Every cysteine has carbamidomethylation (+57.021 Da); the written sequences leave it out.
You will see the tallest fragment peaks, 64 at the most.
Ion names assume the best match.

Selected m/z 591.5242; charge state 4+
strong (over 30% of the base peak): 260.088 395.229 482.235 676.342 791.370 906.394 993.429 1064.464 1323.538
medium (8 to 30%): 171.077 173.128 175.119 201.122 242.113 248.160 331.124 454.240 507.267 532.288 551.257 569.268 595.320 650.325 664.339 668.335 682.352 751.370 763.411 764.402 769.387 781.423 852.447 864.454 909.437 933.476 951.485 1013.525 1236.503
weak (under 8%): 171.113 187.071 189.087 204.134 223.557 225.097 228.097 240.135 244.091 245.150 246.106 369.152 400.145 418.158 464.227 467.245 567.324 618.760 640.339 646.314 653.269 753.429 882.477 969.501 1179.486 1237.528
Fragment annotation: y2+ at 248.16, y3+ at 395.23, y4+ at 532.29, y6+ at 676.34, y7+ at 791.37, y8+ at 906.39, y9+ at 993.43, y10+ at 1064.46, y11+ at 1179.49, y12+ at 1236.50, y12++ at 618.76, y13+ at 1323.54, b2+ at 171.11, b5+ at 482.24, b6+ at 595.32, b7+ at 682.35, b8+ at 781.42, b9+ at 882.48, b10+ at 969.50, y13-H2O++ at 653.27, b3-H2O+ at 240.14, b5-H2O+ at 464.23, b7-H2O+ at 664.34, b8-H2O+ at 763.41, b9-H2O+ at 864.45, b10-H2O+ at 951.49, a5+ at 454.24, a6+ at 567.32, a8+ at 753.43, internal TS-H2O at 171.08, internal IS-CO at 173.13, internal DA at 187.07, internal TS at 189.09, internal IS at 201.12, internal SH at 225.10, internal SAS-H2O at 228.10, internal GDA at 244.09, internal SAS at 246.11, internal SGD at 260.09, internal ASGD at 331.12, internal GSSH at 369.15
Candidates, best first: {"LGSSHISVTSASGDASDDGSHFTK": "99%"}
Mods: none
Calculated monoisotopic mass: 2362.0673 Da
Error: +0.2 ppm
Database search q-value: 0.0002

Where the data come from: The sample derives from Verticillium dahliae JR2. Recorded for this sample: strain: JR2; material: mycelium; medium: simulated xylem medium; time: 2 days; extract: GFP pull-down eluate. Protease: trypsin. Acquisition instrument: Q Exactive HF. Fragments with a clear isotope pattern were recalculated as singly charged ions.